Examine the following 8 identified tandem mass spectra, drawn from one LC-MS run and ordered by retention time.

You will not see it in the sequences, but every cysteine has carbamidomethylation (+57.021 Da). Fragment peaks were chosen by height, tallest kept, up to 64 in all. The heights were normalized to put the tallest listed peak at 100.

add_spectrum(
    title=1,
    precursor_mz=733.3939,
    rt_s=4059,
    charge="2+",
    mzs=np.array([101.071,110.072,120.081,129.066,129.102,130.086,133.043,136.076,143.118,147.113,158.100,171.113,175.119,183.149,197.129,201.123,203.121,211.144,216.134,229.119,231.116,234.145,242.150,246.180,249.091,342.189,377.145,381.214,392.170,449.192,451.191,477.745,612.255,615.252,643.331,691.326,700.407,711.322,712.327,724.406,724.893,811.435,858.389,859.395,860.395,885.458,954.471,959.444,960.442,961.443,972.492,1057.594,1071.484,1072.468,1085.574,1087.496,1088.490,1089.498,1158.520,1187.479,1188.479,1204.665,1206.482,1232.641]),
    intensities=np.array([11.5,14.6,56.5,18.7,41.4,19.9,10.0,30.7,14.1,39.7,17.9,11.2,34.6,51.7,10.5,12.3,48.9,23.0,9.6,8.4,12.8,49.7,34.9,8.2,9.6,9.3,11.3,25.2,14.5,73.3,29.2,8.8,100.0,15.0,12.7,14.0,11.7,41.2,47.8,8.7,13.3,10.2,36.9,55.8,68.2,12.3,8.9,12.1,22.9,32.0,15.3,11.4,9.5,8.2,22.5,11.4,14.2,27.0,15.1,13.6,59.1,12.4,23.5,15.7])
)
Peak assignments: y(1)+ +K 147.11, y(2)+ +S 234.15, y(3)+ +F 381.21, b(3)+ +RAN 342.19, b(6)+ +PGF 643.33, b(8)+ +LE 885.46, b(9)+ +S 972.49, b(10)+ +L 1085.57, b(11)+ +F 1232.64, y(1)-H2O+ 129.10, y(1)-NH3+ 130.09, y(2)-H2O+ 216.13, b(9)-H2O+ 954.47, b(9)-H2O++ 477.75, Imm-F 120.08
Call: RANPGFLESLFSK - confident
PTMs: none | Molecular formula: C67H104N18O19 | Cleavages seen: 7 of 12 | From protein: Uncharacterized protein (Esi_0094_0056, D7G915) | Protein positions: 64-76 | Species: Ectocarpus siliculosus | Residues the ladder does not order: R1-N3, P4-F6, L7-E8

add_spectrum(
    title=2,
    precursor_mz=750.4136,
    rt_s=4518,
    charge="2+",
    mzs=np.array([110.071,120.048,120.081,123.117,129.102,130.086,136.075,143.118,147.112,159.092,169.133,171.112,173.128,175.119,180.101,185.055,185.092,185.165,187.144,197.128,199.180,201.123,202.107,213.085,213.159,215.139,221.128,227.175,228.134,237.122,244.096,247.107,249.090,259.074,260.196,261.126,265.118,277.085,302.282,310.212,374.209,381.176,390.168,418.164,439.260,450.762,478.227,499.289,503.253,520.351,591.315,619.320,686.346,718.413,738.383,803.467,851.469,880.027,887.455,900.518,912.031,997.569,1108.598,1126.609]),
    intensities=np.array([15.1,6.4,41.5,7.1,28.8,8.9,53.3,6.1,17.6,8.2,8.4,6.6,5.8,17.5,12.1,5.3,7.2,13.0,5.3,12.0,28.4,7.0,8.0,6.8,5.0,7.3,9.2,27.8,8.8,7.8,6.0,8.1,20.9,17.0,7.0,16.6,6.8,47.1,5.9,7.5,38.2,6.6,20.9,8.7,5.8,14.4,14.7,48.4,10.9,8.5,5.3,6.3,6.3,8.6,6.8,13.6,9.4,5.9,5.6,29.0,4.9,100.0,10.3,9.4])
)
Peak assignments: y(1)+ +K 147.11, y(2)+ +I 260.20, y(4)+ +LF 520.35, y(7)+ +PAD 803.47, y(8)+ +P 900.52, y(8)++ 450.76, y(9)+ +P 997.57, y(9)++ 499.29, y(10)+ +E 1126.61, b(2)+ +IL 227.18, b(3)+ +M[+15.9949] 374.21, b(4)+ +E 503.25, y(1)-H2O+ 129.10, y(1)-NH3+ 130.09, y(10)-H2O+ 1108.60, b(3)-CH4SO+ 310.21, a(2)+ 199.18, p-CH4SO++ 718.41, int. M[+15.9949]E-CO 249.09, int. M[+15.9949]E-H2O 259.07, int. LM[+15.9949] 261.13, int. M[+15.9949]E 277.09, int. PPAD 381.18, int. LM[+15.9949]E 390.17, int. PPPAD 478.23, int. PPPADL 591.32, Imm-F 120.08
Call: ILM[+15.9949]EPPPADLFIK - confident
PTMs: oxidation on M3 | Molecular formula: C71H114N14O19S | Cleavages seen: 8 of 12 | From protein: Branched chain amino acid aminotransferase (BCAT1, D8LT73) | Protein positions: 102-114 | Species: Ectocarpus siliculosus | Residues the ladder does not order: P7-D9, L10-F11

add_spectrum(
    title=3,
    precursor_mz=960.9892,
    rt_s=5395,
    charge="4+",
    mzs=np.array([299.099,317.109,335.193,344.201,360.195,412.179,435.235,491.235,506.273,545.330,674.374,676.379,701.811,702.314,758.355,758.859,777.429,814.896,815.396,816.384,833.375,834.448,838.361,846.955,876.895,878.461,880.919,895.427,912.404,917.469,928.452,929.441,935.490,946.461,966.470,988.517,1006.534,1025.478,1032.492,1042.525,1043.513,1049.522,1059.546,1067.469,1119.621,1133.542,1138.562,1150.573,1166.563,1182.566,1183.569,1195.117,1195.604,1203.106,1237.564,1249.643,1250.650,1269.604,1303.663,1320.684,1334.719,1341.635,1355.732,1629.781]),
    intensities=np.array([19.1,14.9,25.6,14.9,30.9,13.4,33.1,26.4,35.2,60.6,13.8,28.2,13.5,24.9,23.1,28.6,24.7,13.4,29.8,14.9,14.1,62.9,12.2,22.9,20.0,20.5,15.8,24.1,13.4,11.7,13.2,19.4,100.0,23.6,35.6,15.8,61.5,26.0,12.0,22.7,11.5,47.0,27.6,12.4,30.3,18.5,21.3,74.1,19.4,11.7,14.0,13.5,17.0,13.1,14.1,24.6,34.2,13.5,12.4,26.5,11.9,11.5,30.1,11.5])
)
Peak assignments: y(3)+ +STK 335.19, y(5)+ +PI 545.33, y(6)+ +E 674.37, y(8)+ +GF 878.46, y(9)+ +G 935.49, y(10)+ +N 1049.52, y(11)+ +T 1150.57, y(12)+ +V 1249.64, y(13)+ +A 1320.68, b(3)+ +DNS 317.11, b(7)+ 833.38, b(8)+ +L 946.46, b(9)+ +L 1059.55, b(12)+ +KPA 1355.73, y(9)-H2O+ 917.47, y(10)-NH3+ 1032.49, y(11)-NH3+ 1133.54, y(13)-NH3+ 1303.66, y(21)-H2O++ 1043.51, b(3)-H2O+ 299.10, b(4)-H2O+ 412.18, b(8)-H2O+ 928.45, b(8)-NH3+ 929.44, b(9)-NH3+ 1042.53
Call: DNSLFQQLLKPAPPTSPDNEATGVAVTNGGFEPISTK - probable
PTMs: none | Molecular formula: C169H266N44O58 | Cleavages seen: 14 of 36 | From protein: peptidylprolyl isomerase (Esi_0059_0047, D8LQ53) | Protein positions: 174-210 | Species: Ectocarpus siliculosus | Residues the ladder does not order: D1-S3, L4-Q7, K10-A12, P13-V24, G30-F31, P33-I34, S35-K37
Likely interfering peptide: VM[+15.9949]LMPEDKPETDLIMIATGTGIAPYR, charge 3, m/z 960.15; its peaks: b(3)+ 360.20, y(3)+ 435.24, b(4)+ 491.24, y(4)+ 506.27, y(6)+ 676.38, y(7)+ 777.43, y(8)+ 834.45, y(10)+ 1006.53, y(11)+ 1119.62, y(12)+ 1250.65

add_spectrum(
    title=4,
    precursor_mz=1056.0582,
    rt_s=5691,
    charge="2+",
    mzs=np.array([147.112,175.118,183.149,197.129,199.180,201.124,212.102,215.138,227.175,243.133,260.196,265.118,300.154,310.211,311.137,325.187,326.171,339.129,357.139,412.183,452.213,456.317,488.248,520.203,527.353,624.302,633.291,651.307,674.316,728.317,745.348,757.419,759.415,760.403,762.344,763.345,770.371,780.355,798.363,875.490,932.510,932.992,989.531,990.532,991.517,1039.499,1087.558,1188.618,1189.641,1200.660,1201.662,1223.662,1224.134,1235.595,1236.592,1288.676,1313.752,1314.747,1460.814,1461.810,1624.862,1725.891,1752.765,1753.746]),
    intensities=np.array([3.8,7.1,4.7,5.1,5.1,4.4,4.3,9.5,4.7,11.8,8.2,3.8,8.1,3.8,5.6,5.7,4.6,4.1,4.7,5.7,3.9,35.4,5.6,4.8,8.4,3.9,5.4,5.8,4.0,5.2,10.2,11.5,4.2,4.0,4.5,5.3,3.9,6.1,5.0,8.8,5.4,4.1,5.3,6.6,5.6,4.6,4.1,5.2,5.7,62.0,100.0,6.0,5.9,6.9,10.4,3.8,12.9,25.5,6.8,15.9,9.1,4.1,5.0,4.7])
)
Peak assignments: y(1)+ +K 147.11, y(2)+ +L 260.20, y(4)+ +PV 456.32, y(5)+ +A 527.35, y(8)+ +SNF 875.49, y(9)+ +D 990.53, y(11)+ +PI 1200.66, y(12)+ +L 1313.75, y(13)+ +F 1460.81, b(2)+ +LE 243.13, b(3)+ +G 300.15, b(6)+ +STY 651.31, b(7)+ +F 798.36, b(6)-H2O+ 633.29, b(7)-H2O+ 780.36, a(2)+ 215.14, a(7)+ 770.37, int. PVL 310.21, int. PID 326.17, int. TYF 412.18, int. PIDSNF 674.32
Call: LEGSTYFLPIDSNFAPVLK - confident
PTMs: none | Molecular formula: C100H151N21O29 | Cleavages seen: 11 of 18 | From protein: DNA-directed RNA polymerase (rpoA, A0A6G6D7A1) | Protein positions: 160-178 | Species: Ectocarpus siliculosus | Residues the ladder does not order: L1-E2, S4-Y6, P9-I10, S12-F14, P16-V17

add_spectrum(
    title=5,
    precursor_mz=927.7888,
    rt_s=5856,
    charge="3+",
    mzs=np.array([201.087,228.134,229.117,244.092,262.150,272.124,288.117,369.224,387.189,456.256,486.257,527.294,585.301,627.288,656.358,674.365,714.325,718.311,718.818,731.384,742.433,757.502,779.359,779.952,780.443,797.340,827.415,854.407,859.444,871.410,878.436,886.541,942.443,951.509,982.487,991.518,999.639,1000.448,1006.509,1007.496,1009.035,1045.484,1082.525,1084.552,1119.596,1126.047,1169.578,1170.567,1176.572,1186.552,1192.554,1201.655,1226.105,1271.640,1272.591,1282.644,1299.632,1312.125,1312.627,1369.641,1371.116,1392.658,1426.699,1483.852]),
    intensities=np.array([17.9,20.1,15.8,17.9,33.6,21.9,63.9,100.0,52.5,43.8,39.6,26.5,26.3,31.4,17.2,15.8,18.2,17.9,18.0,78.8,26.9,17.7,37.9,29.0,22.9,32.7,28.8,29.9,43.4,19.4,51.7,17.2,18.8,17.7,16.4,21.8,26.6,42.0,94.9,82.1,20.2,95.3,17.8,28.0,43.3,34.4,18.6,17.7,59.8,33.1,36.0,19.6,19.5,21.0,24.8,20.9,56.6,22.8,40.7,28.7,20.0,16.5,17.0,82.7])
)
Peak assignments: y(3)+ +PPR 369.22, y(4)+ +S 456.26, y(5)+ +A 527.29, y(6)+ +F 674.37, y(7)+ +G 731.38, y(8)+ +Q 859.44, y(9)+ +F 1006.51, y(10)+ +I 1119.60, y(11)+ +Y 1282.64, b(3)+ +GVA 228.13, b(9)+ 854.41, b(12)+ +PFA 1169.58, y(6)-H2O+ 656.36, int. PPGNFN 627.29
Call: GVAPPGNFNPFASDQYIFQGFASPPR - probable
PTMs: none | Molecular formula: C130H181N33O36 | Cleavages seen: 12 of 25 | From protein: Uncharacterized protein (Esi_0107_0067, D7FHE0) | Protein positions: 83-108 | Species: Ectocarpus siliculosus | Residues the ladder does not order: G1-A3, P4-N9, P10-A12, S13-Q15, P24-R26

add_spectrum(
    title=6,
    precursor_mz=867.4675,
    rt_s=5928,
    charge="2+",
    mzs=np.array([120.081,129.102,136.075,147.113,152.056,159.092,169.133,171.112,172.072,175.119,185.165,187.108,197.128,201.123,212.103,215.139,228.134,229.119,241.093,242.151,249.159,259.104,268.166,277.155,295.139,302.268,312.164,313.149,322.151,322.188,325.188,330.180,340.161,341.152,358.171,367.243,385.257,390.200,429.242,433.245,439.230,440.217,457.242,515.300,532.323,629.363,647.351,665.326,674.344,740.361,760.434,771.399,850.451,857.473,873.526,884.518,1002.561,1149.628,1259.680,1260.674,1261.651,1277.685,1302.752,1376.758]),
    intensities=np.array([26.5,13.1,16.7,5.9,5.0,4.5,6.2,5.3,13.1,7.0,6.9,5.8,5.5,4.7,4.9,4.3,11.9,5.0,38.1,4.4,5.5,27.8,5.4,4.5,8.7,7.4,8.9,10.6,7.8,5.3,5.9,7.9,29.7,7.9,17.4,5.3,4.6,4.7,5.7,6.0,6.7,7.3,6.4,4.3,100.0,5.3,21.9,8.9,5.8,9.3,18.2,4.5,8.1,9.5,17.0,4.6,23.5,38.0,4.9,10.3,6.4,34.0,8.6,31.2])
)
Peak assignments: y(2)+ +RF 322.19, y(4)+ +PL 532.32, y(5)+ +D 647.35, y(6)+ +L 760.43, y(7)+ +I 873.53, y(8)+ +E 1002.56, y(9)+ +F 1149.63, y(10)+ +Q 1277.69, y(11)+ +V 1376.76, b(2)+ +GN 172.07, b(3)+ +S 259.10, b(4)+ +V 358.17, b(5)+ +V 457.24, y(4)-NH3+ 515.30, y(10)-H2O+ 1259.68, b(3)-H2O+ 241.09, b(4)-H2O+ 340.16, b(5)-H2O+ 439.23, b(5)-NH3+ 440.22, a(4)+ 330.18, a(5)+ 429.24, int. SV 187.11, int. LD-CO 201.12, int. VQ 228.13, int. LD 229.12, int. PLR 367.24, int. FEI 390.20, Imm-F 120.08
Call: GNSVVQFEILDPLRF - confident
PTMs: none | Molecular formula: C80H124N20O23 | Cleavages seen: 11 of 14 | From protein: Small nuclear ribonucleoprotein G (SmG, D8LRR0) | Protein positions: 61-75 | Species: Ectocarpus siliculosus | Residues the ladder does not order: G1-N2, P12-L13, R14-F15

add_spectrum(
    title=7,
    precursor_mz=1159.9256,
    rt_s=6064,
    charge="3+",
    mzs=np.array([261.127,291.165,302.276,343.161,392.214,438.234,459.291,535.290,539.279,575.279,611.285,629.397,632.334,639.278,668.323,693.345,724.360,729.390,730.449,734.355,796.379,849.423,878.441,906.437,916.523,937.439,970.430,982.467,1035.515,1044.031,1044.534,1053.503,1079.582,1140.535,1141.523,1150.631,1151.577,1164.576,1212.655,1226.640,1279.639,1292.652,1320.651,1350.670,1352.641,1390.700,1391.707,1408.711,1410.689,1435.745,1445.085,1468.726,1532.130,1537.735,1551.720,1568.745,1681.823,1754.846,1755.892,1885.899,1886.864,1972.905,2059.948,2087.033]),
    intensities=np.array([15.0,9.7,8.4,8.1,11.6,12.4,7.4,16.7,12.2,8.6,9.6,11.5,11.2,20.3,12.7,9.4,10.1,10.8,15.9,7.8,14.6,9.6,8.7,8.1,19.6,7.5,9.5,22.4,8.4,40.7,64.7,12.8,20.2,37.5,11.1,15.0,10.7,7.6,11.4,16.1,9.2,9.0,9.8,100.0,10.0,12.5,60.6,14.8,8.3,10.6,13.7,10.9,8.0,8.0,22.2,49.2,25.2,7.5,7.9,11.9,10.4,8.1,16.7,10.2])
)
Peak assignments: y(4)+ 459.29, y(6)+ +GL 629.40, y(7)+ +T 730.45, y(8)+ +W 916.52, y(9)+ +Y 1079.58, y(10)+ +A 1150.63, y(12)+ +EE 1408.71, y(18)+ 2087.03, y(18)++ 1044.03, b(4)+ 343.16, b(13)+ 1320.65, b(14)+ +A 1391.71, b(18)+ 1755.89, b(20)++ +WQ 1035.52, b(22)++ +EE 1164.58, y(12)-H2O+ 1390.70, y(18)++ M+1 1044.53
Call: VGADSLGVGQLHWAPPLGWQEEAYWTGLAQLK - probable
PTMs: none | Molecular formula: C162H237N41O45 | Cleavages seen: 11 of 31 | From protein: NADP-dependent oxidoreductase domain-containing protein (Esi_0314_0014, D8LL18) | Protein positions: 143-174 | Species: Ectocarpus siliculosus | Residues the ladder does not order: V1-D4, S5-W13, P15-G18, W19-Q20, G27-L28, A29-K32

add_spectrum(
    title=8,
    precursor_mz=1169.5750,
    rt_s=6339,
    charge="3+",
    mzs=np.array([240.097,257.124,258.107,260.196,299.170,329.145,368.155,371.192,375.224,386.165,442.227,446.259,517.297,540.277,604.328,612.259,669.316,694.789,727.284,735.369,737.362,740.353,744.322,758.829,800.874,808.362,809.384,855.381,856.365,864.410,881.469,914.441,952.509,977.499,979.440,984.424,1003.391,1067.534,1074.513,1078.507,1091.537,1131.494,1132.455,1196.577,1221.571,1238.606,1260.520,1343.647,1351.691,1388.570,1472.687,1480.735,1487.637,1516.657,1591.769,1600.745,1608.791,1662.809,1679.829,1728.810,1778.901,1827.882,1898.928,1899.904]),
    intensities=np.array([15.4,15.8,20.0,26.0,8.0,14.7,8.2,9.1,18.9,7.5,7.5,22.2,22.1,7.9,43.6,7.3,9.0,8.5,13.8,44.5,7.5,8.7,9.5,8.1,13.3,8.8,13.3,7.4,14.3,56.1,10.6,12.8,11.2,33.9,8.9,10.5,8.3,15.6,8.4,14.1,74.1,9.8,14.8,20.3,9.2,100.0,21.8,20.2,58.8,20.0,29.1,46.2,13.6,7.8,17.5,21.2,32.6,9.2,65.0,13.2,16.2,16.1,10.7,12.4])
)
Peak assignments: y(2)+ +IK 260.20, y(3)+ +D 375.22, y(4)+ +A 446.26, y(5)+ +A 517.30, y(6)+ +S 604.33, y(7)+ +M 735.37, y(8)+ +E 864.41, y(9)+ +L 977.50, y(10)+ +N 1091.54, y(11)+ +F 1238.61, y(12)+ +L 1351.69, y(13)+ +E 1480.74, y(14)+ +Q 1608.79, y(15)+ +A 1679.83, y(16)+ +V 1778.90, b(8)+ 881.47, b(9)+ +A 952.51, b(10)+ +D 1067.53, b(11)+ +E 1196.58, b(12)+ +F 1343.65, b(13)+ +E 1472.69, b(14)+ +Q 1600.75, b(14)++ 800.87, b(15)+ +Q 1728.81, b(16)+ +V 1827.88, b(16)++ 914.44, b(19)++ +AQE 1078.51, y(10)-NH3+ 1074.51, y(11)-NH3+ 1221.57, y(14)-NH3+ 1591.77, y(15)-NH3+ 1662.81, int. QE-H2O 240.10, int. QQ 257.12, int. QE 258.11, int. QVA 299.17, int. QEA 329.15, int. EQQ-H2O 368.16, int. QEL 371.19, int. EQQ 386.17, int. AQEL 442.23, int. PEGQEA 612.26
Call: IVKPEGQEADEFEQQVAQELFNLEMSAADIK - confident
PTMs: none | Molecular formula: C153H240N38O54S | Cleavages seen: 22 of 30 | From protein: 40S ribosomal protein S7 (Esi_0055_0017, D7G463) | Protein positions: 526-556 | Species: Ectocarpus siliculosus | Residues the ladder does not order: I1-E8, I30-K31

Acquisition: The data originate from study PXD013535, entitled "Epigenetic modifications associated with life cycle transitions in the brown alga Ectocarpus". organism=Ectocarpus siliculosus. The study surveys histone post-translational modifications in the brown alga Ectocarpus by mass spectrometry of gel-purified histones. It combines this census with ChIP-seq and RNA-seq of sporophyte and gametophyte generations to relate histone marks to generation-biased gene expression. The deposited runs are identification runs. Conditions of this sample: strain: Ec32; material: histones from isolated nuclei; extract: acid-extracted histones, SDS-PAGE gel band, protease digest. Proteins were subjected to digestion with trypsin. Measured on Q Exactive HF-X (HCD).